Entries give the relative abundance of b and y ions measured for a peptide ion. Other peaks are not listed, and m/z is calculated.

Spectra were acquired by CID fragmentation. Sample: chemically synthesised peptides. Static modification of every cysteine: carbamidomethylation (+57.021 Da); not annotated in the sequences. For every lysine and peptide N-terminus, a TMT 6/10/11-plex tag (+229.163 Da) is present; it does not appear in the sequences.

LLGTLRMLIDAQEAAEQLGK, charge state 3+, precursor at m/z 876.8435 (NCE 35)
337.7236 10 y4++
343.2543 50 b1
376.2757 210 y1
433.2972 320 y2
442.3000 80 b6++
456.3383 50 b2
473.2820 40 y7++
507.8202 10 b7++
513.3598 30 b3
546.3813 160 y3
564.3622 60 b8++
601.8326 10 y9++
614.4075 30 b4
620.9043 100 b9++
637.3511 10 y10++
674.4398 210 y4
678.4177 999 b10++
694.8646 50 y11++
713.9363 70 b11++
727.4915 30 b5
751.4066 10 y12++
777.9656 130 b12++
803.4824 210 y5
807.9487 40 y13++
842.4869 360 b13++
878.0054 40 b14++
883.5927 20 b6
913.5240 320 b15++
945.5566 150 y7
951.5195 30 y15++
978.0453 390 b16++
1008.0615 30 y16++
1014.6331 40 b7
1042.0746 579 b17++
1058.5853 40 y17++
1074.5992 50 y8
1087.0961 80 y18++
1098.6166 410 b18++
1127.1273 130 b19++
1127.7172 200 b8
1143.6381 210 y19++
1202.6578 30 y9
1240.8013 60 b9
1273.6949 270 y10
1355.8282 50 b10
1388.7219 20 y11
1426.8654 20 b11
1554.9240 20 b12
1683.9666 20 b13

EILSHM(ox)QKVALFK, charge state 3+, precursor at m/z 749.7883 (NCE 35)
376.2757 333 y1
523.3442 333 y2
585.3809 333 b3
636.4282 666 y3
672.4130 333 b4
707.4653 999 y4
719.9465 666 y8++
721.4155 333 b8++
806.5338 666 y5
831.9919 333 y10++
863.0103 333 b11++
945.0760 666 y12++

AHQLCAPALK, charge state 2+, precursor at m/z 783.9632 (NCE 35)
301.2073 140 b1
376.2757 420 y1
420.2234 10 b5++
438.2662 200 b2
444.7624 10 y6++
455.7419 50 b6++
489.3598 160 y2
504.2683 20 b7++
539.7869 70 b8++
560.3969 60 y3
565.3337 50 y8++
566.3248 430 b3
633.8632 250 y9++
657.4497 999 y4
679.4089 310 b4
728.4868 360 y5
839.4395 280 b5
888.5175 500 y6
910.4766 500 b6
1001.6015 470 y7
1078.5665 120 b8
1129.6600 230 y8
1191.6506 190 b9
1266.7190 160 y9

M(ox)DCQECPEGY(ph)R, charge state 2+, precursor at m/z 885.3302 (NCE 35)
377.2056 140 b1
418.1486 50 y2
475.1701 999 y3
492.2325 719 b2
604.2126 60 y4
639.7176 20 y9++
652.2632 110 b3
697.2311 20 y10++
701.2654 929 y5
780.3218 260 b4
861.2961 879 y6
909.3644 689 b5
990.3387 110 y7
1069.3950 689 b6
1118.3972 10 y8
1166.4478 20 b7
1278.4279 889 y9
1295.4904 659 b8
1352.5118 50 b9
1393.4548 320 y10
1595.5415 100 b10

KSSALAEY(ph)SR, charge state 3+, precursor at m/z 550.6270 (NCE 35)
175.1190 180 y1
262.1510 70 y2
294.2177 120 b1++
317.6153 30 y4++
337.7337 100 b2++
353.1338 30 y5++
381.2497 450 b3++
409.6758 70 y6++
416.7683 639 b4++
445.1944 50 y7++
473.3103 999 b5++
505.1806 340 y3
508.8289 809 b6++
532.2264 669 y9++
573.3502 869 b7++
587.4281 80 b1
634.2232 150 y4
674.4601 20 b2
694.8650 280 b8++
705.2604 410 y5
738.3810 529 b9++
761.4922 20 b3
818.3444 270 y6
832.5293 50 b4
889.3815 150 y7
945.6133 60 b5
976.4136 50 y8
1063.4456 90 y9

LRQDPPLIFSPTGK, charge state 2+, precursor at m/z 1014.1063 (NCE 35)
376.2757 10 y1
499.3554 20 b2
627.4139 10 b3
631.3976 50 y4
718.4297 40 y5
742.4409 999 b4
865.4981 40 y6
936.5464 10 b6
978.5822 30 y7
1091.6663 10 y8
1162.7146 20 b8
1285.7717 919 y10
1309.7830 30 b9
1396.8149 20 b10